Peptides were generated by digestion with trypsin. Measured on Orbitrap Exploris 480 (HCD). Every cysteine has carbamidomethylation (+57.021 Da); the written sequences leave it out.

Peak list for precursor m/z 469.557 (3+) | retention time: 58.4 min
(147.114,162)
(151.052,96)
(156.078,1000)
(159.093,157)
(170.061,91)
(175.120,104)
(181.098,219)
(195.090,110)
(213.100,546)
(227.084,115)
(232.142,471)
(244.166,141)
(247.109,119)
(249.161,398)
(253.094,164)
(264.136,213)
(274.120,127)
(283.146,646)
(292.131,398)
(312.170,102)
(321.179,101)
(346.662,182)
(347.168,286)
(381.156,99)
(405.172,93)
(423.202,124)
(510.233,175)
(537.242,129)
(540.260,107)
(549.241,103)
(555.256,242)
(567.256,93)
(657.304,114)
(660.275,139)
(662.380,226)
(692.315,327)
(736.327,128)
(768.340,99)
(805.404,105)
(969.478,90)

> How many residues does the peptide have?
Residue count: 11.

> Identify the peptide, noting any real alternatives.
FYQYIHDQVGH, 0.99

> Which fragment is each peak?
156.078 y1, 213.100 y2, 312.170 y3, 555.256 y5, 692.315 y6, 346.662 y6(2+), 805.404 y7, 195.090 y2-18, 423.202 y4-17, 537.242 y5-18, 283.146 a2, 253.094 internal HD, 264.136 internal YQ-28, 292.131 internal YQ, 381.156 internal HDQ

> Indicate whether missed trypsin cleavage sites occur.
No, none.

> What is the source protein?
Egg-specific protein (693022, Q17219), residues 377 to 387.

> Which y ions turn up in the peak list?
y1, y2, y3, y5, y6 and y7.